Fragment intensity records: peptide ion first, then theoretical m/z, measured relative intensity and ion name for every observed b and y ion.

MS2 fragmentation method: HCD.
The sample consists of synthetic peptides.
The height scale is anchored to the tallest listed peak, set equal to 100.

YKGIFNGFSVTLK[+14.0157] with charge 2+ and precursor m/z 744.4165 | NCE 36
```text
161.128, 19.0 "y1+"
274.213, 18.0 "y2+"
292.166, 42.0 "b2+"
349.187, 26.0 "b3+"
375.260, 40.0 "y3+"
462.271, 5.0 "b4+"
474.329, 16.0 "y4+"
561.361, 27.0 "y5+"
609.340, 6.0 "b5+"
662.885, 34.0 "y12++"
708.429, 16.0 "y6+"
765.451, 47.0 "y7+"
879.493, 49.0 "y8+"
1026.562, 97.0 "y9+"
1139.646, 15.0 "y10+"
1196.667, 100.0 "y11+"
```

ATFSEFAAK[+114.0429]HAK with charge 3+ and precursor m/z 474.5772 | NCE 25
```text
147.113, 3.0 "y1+"
173.092, 17.0 "b2+"
218.150, 3.0 "y2+"
334.696, 1.0 "y5++"
355.209, 4.0 "y3+"
370.214, 2.0 "y6++"
443.748, 8.0 "y7++"
508.270, 11.0 "y8++"
551.786, 50.0 "y9++"
597.347, 4.0 "y4+"
625.320, 100.0 "y10++"
638.309, 1.0 "b11++"
668.384, 9.0 "y5+"
675.844, 17.0 "y11++"
739.421, 11.0 "y6+"
886.489, 9.0 "y7+"
1015.532, 3.0 "y8+"
1102.564, 2.0 "y9+"
```

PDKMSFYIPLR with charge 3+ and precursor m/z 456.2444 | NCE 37
```text
175.119, 38.0 "y1+"
193.132, 9.0 "y3++"
213.087, 5.0 "b2+"
288.203, 10.0 "y2+"
341.182, 9.0 "b3+"
385.256, 100.0 "y3+"
472.222, 4.0 "b4+"
498.340, 18.0 "y4+"
559.254, 2.0 "b5+"
661.403, 10.0 "y5+"
706.323, 3.0 "b6+"
869.386, 3.0 "b7+"
895.504, 2.0 "y7+"
1026.544, 1.0 "y8+"
```

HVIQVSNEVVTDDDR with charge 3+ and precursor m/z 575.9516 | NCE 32
```text
175.119, 24.0 "y1+"
237.135, 16.0 "b2+"
239.642, 3.0 "b4++"
289.176, 2.0 "b5++"
290.146, 31.0 "y2+"
332.692, 4.0 "b6++"
350.219, 11.0 "b3+"
405.173, 12.0 "y3+"
454.235, 46.0 "b8++"
478.277, 34.0 "b4+"
520.200, 14.0 "y4+"
577.346, 26.0 "b5+"
621.247, 65.0 "y5+"
664.378, 13.0 "b6+"
720.316, 100.0 "y6+"
778.421, 14.0 "b7+"
819.384, 33.0 "y7+"
907.463, 43.0 "b8+"
948.427, 11.0 "y8+"
1006.532, 11.0 "b9+"
1062.470, 6.0 "y9+"
```

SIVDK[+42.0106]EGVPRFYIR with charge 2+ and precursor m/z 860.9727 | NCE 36
```text
175.119, 56.0 "y1+"
201.123, 49.0 "b2+"
288.203, 6.0 "y2+"
300.192, 6.0 "b3+"
451.266, 7.0 "y3+"
504.293, 48.0 "y8++"
568.814, 2.0 "y9++"
585.324, 2.0 "b5+"
598.335, 11.0 "y4+"
653.867, 100.0 "y10++"
711.380, 7.0 "y11++"
760.915, 8.0 "y12++"
771.388, 2.0 "b7+"
817.457, 8.0 "y13++"
851.489, 12.0 "y6+"
1007.578, 7.0 "y8+"
1136.621, 2.0 "y9+"
1433.742, 2.0 "b12+"
1546.826, 6.0 "b13+"
```

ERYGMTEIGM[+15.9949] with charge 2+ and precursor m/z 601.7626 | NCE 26
```text
166.053, 49.0 "y1+"
223.075, 100.0 "y2+"
286.151, 4.0 "b2+"
336.159, 25.0 "y3+"
434.187, 4.0 "b7++"
449.214, 1.0 "b3+"
465.201, 4.0 "y4+"
490.729, 2.0 "b8++"
519.240, 3.0 "b9++"
566.249, 6.0 "y5+"
637.276, 11.0 "b5+"
738.324, 9.0 "b6+"
754.311, 1.0 "y7+"
867.367, 64.0 "b7+"
917.374, 3.0 "y8+"
980.451, 98.0 "b8+"
1037.472, 46.0 "b9+"
```

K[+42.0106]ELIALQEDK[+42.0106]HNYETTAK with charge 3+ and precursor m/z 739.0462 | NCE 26
```text
147.113, 8.0 "y1+"
218.150, 5.0 "y2+"
300.155, 53.0 "b2+"
319.198, 2.0 "y3+"
413.239, 45.0 "b3+"
420.245, 6.0 "y4+"
482.230, 2.0 "y8++"
526.324, 12.0 "b4+"
567.283, 10.0 "y9++"
597.361, 8.0 "b5+"
624.796, 2.0 "y10++"
689.318, 5.0 "y11++"
712.351, 2.0 "y6+"
753.347, 12.0 "y12++"
809.889, 28.0 "y13++"
826.394, 8.0 "y7+"
845.408, 98.0 "y14++"
901.950, 63.0 "y15++"
958.492, 100.0 "y16++"
963.453, 10.0 "y8+"
1023.013, 20.0 "y17++"
1133.559, 4.0 "y9+"
1248.585, 5.0 "y10+"
1377.628, 2.0 "y11+"
1505.687, 2.0 "y12+"
```